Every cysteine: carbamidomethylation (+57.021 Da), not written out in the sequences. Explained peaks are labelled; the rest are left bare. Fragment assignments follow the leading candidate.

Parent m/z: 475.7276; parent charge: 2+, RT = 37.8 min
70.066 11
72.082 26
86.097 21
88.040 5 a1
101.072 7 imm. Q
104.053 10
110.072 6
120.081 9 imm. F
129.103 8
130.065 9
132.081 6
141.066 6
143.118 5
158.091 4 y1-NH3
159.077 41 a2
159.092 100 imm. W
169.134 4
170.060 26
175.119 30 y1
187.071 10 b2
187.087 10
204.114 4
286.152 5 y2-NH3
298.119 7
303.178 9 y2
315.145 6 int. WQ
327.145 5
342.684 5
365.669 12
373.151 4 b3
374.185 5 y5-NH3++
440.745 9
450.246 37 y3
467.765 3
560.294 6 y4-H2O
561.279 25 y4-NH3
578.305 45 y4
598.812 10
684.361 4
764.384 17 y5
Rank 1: DAWQFQR
Confidence: almost certain, 99%
Elemental formula: C43H59N13O12; Intensity explained: 64%; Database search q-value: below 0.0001; Species: Frankia alni; Measured neutral mass: 949.441 Da; Order not fixed by the main ion series: D1-A2

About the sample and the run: The sample is from Frankia alni ACN14a. Experimental condition: strain: ACN14a. The digestion used trypsin. The instrument in this experiment was Q Exactive.